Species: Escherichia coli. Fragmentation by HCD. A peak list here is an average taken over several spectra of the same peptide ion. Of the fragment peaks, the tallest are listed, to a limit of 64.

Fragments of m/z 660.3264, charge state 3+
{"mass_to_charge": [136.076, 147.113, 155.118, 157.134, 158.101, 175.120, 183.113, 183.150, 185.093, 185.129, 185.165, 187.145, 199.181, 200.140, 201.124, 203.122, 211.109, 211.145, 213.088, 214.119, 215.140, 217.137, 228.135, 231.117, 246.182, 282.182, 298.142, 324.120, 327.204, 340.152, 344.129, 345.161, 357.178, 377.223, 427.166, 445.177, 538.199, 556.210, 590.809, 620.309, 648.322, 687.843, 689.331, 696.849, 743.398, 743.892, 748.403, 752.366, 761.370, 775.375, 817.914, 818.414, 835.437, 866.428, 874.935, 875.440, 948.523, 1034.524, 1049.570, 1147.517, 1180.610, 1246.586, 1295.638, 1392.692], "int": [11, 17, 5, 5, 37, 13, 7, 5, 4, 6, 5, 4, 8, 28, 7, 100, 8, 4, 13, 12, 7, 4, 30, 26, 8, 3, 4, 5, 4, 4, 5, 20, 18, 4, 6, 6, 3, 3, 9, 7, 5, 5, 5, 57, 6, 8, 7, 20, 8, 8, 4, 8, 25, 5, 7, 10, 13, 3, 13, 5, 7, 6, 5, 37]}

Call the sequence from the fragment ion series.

The precursor m/z of 660.3264 at charge 3+ translates to a neutral mass of 1977.957 Da.

Here is the y series, read from the C-terminus and starting from water plus a proton (19.018):
y1 147.113: +128.095 = K
y2 246.182: +99.069 = V
y3 377.223: +131.041 = M
y5 620.309: +243.086 = a gap, perhaps D + Q, or E + N, or G + W
y6 748.403: +128.094 = K
y7 835.437: +87.034 = S
y8 948.523: +113.086 = L/I
y9 1049.570: +101.047 = T
y10 1180.610: +131.040 = M
y11 1295.638: +115.028 = D
y12 1392.692: +97.054 = P
Whole peptide (MH+) minus the last y ion: 586.27 = a stretch of undetermined residues

b ladder, read from the N-terminal end, beginning with a proton (1.007):
b2 231.117: +230.110 = a gap, perhaps E + T, or M + V
b3 345.161: +114.044 = N

Joining the ladders at b 345.161 and y 1392.692: 242.12 = a gap, perhaps E + L/I, or K + N, or N + Q

The steps fix <gap 230.110>N<gap 242.12>PDMTLSK<gap 243.086>MVK, where a mass stands for residues that they leave open. Each L may be isoleucine.

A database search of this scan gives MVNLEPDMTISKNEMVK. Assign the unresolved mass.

Gap 230.110 -> MV (230.109)
Gap 242.12 -> LE (242.127)
Gap 243.086 -> NE (243.086)
The peptide's calculated mass is 1977.957 Da.

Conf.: 99%
Identified fragments:
147.113,y1
246.182,y2
377.223,y3
620.309,y5
748.403,y6
835.437,y7
948.523,y8
1049.570,y9
1180.610,y10
590.809,y10^2+
1295.638,y11
648.322,y11^2+
1392.692,y12
696.849,y12^2+
761.370,y13^2+
817.914,y14^2+
874.935,y15^2+
231.117,b2
345.161,b3
818.414,y7-NH3
687.843,y12-H2O^2+
752.366,y13-H2O^2+
866.428,y15-NH3^2+
203.122,a2
183.113,int. IS-H2O
185.093,int. PD-CO
187.145,int. TI-CO
200.140,int. NL-CO
201.124,int. IS
213.088,int. PD
214.119,int. VN
215.140,int. TI
228.135,int. NL
327.204,int. VNL
344.129,int. PDM
357.178,int. NLE
445.177,int. PDMT
875.440,y15^2+ isotope